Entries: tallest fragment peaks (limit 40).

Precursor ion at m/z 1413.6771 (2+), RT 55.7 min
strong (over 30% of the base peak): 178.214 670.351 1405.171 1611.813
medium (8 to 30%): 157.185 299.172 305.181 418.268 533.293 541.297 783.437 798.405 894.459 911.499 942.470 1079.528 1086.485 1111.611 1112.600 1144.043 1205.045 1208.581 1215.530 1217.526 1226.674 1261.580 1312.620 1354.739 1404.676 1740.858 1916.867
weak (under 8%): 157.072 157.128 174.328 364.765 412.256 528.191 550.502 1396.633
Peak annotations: y3+ 305.181 | y4+ 418.268 | y5+ 533.293 | y7+ 783.437 | y8+ 911.499 | y10+ 1111.611 | y12+ 1354.739 | y14+ 1611.813 | y15+ 1740.858 | b3+ 299.172 | b4+ 412.256 | b5+ 541.297 | b6+ 670.351 | b7+ 798.405 | b9+ 1086.485 | b10+ 1215.530 | b20++ 1205.045 | b21++ 1261.580 | y8-NH3+ 894.459 | p-H2O++ 1404.676 | p-NH3++ 1405.171
Best candidate: VAQLEEQC[+57.0215]QEPC[+57.0215]KDTVQIHDITGK
Probability correct: 99%
Modifications: carbamidomethylation on C8 and carbamidomethylation on C12
Chemical formula: C117H192N34O43S2
Precursor mass error: +2.6 ppm
Share of listed intensity explained: 64%
Backbone bonds with an ion: 14 of 23
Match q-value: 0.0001
Neutral mass: 2825.340 Da
Order not shown by the fragments: V1-Q3, C8-Q9, P11-C12, K13-D14, T15-V16, I18-H19, T22-K24

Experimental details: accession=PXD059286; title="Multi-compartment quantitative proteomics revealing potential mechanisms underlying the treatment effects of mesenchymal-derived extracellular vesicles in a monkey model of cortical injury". Sample: Macaca mulatta. Sample details: material: depleted plasma; health: cortical injury of primary motor cortex; time: 14 days after injury (before second infusion). Proteins were subjected to digestion with trypsin. Instrument: Orbitrap Fusion Lumos (fragmentation by HCD).